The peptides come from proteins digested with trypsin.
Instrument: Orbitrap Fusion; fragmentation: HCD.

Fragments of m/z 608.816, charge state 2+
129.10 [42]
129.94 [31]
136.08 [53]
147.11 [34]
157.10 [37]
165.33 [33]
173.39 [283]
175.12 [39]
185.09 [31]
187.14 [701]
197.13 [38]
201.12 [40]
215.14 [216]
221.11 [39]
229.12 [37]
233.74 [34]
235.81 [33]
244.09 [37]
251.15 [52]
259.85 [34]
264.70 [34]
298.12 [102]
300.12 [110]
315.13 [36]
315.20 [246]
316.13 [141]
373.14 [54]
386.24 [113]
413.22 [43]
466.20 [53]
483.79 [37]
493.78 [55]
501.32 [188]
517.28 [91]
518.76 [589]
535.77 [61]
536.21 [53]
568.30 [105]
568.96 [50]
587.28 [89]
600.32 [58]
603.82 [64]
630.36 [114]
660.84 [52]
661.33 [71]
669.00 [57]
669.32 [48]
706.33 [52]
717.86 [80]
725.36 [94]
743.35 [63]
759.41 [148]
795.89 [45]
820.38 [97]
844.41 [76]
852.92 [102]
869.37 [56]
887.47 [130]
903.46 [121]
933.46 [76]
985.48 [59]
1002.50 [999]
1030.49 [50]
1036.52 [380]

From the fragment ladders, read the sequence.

In neutral form, the 2+ precursor at m/z 608.816 has a mass of 1215.617 Da.

y-ion ladder, read starting at the C-terminus, from H2O plus a proton (19.018):
y1 147.11: +128.09 = K
y3 315.20: +168.09 = maybe A + P; order not shown
y4 386.24: +71.04 = A
y5 517.28: +131.04 = M
y6 630.36: +113.08 = L/I
y7 759.41: +129.05 = E
y8 887.47: +128.06 = Q
y9 1002.50: +115.03 = D
From the last y ion up to MH+: 214.12 = maybe L/I + T; order not shown

Sequence with mass gaps: (214.12 Da)DQELMA(168.09 Da)K. Leu and Ile weigh the same, so both are written L.

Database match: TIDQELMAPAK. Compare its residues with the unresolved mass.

214.12 = TI (calculated 214.132)
168.09 = PA (calculated 168.090)
The peptide's calculated mass is 1215.617 Da.

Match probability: 0.99
Matched peaks:
* 147.11 = y1
* 315.20 = y3
* 386.24 = y4
* 517.28 = y5
* 630.36 = y6
* 759.41 = y7
* 887.47 = y8
* 1002.50 = y9
* 215.14 = b2
* 129.10 = y1-H2O
* 201.12 = y2-NH3
* 985.48 = y9-NH3
* 197.13 = b2-H2O
* 187.14 = a2
* 229.12 = int. ID
* 244.09 = int. DQ
* 413.22 = int. LMAP